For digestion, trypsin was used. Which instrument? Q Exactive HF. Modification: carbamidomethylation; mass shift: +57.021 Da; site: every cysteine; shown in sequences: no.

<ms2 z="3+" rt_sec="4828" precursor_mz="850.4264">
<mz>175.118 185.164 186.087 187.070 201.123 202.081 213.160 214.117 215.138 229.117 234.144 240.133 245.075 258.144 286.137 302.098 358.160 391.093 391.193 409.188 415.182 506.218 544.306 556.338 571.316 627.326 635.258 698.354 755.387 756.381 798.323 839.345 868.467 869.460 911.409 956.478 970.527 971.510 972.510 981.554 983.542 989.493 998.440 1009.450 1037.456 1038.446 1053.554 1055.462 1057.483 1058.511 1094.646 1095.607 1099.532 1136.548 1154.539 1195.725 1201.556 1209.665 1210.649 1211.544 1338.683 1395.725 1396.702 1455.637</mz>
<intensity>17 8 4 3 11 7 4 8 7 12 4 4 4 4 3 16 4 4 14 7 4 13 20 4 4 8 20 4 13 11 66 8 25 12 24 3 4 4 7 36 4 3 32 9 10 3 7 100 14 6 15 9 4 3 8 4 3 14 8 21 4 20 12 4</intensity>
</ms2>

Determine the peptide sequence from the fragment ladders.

Precursor m/z = 850.4264, charge = 3+, neutral mass = 2548.257 Da.

Series: y; read from: C-terminus; start: water plus a proton (19.018):
y1 175.118: +156.100 = R
y3 391.193: +216.075 = possibly D + T, or E + S (order not shown)
y4 506.218: +115.025 = D
y5 635.258: +129.040 = E
y6 798.323: +163.065 = Y
y7 911.409: +113.086 = L/I
y8 998.440: +87.031 = S
y9 1055.462: +57.022 = G
y10 1154.539: +99.077 = V
y11 1211.544: +57.005 = G
Spacing between the final y ion and MH+: 1337.72 = unidentified residues

b series (read from the N-terminus; start 1.007, a proton):
b2 214.117: +213.110 = possibly G + R, or N + V (order not shown)
b? 627.326: +413.209 = unidentified residues
b? 755.387: +128.061 = Q
b? 868.467: +113.080 = L/I
b? 981.554: +113.087 = L/I
b? 1094.646: +113.092 = L/I
b? 1209.665: +115.019 = D
b? 1395.725: +186.060 = possibly W, or A + D, or E + G (order not shown)

Across the two ladders, b 1209.665 to the complement of y 1211.544: 129.06 = E

Reading, N- to C-terminus: {213.110}{413.209}QLLLDEGVGSLYED{216.075}R (unresolved stretches are given as masses). Each L may be isoleucine.

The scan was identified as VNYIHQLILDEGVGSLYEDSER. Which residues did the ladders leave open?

The gap of 213.110 is VN, calculated 213.111.
The gap of 413.209 is YIH, calculated 413.206.
The gap of 216.075 is SE, calculated 216.075.
Calculated mass 2548.245 Da; observed 2548.257 Da.

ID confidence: almost certain, 99%
Marked peaks: y1 = 175.118, y3 = 391.193, y4 = 506.218, y5 = 635.258, y6 = 798.323, y7 = 911.409, y8 = 998.440, y9 = 1055.462, y10 = 1154.539, y11 = 1211.544, y13 = 1455.637, b2 = 214.117, b5 = 627.326, b6 = 755.387, b7 = 868.467, b8 = 981.554, b9 = 1094.646, b10 = 1209.665, b11 = 1338.683, b12 = 1395.725, b12^2 = 698.354, y9-H2O = 1037.456, y9-NH3 = 1038.446, internal-EG = 187.070, internal-SL = 201.123, internal-LD = 229.117, internal-GSL-H2O = 240.133, internal-DE = 245.075, internal-GSL = 258.144, internal-EGV = 286.137, internal-DEG = 302.098, internal-LDE = 358.160, internal-LDEG = 415.182